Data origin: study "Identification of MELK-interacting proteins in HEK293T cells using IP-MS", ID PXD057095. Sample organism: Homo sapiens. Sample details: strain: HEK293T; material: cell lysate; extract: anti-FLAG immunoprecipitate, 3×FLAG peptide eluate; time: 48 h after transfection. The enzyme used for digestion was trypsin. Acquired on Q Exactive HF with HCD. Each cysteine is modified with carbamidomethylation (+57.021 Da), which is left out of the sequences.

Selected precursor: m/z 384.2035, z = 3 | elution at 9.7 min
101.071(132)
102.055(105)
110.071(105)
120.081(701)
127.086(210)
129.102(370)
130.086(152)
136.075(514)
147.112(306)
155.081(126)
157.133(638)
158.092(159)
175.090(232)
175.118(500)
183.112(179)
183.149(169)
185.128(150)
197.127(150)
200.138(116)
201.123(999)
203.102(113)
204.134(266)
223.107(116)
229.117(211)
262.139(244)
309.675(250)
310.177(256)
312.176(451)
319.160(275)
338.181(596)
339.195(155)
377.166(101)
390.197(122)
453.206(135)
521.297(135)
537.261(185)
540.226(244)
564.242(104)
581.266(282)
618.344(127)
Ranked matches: {"TLVEDLFADK": "outside chance", "PLQVNTADHR": "outside chance"}
Neutral mass: 1149.589 Da
Interpreted peaks for the leading candidate: 102.055: Imm-E, 120.081: Imm-F, 129.102: y1-H2O, 130.086: y1-NH3, 147.112: y1, 197.127: b2-H2O, 262.139: y2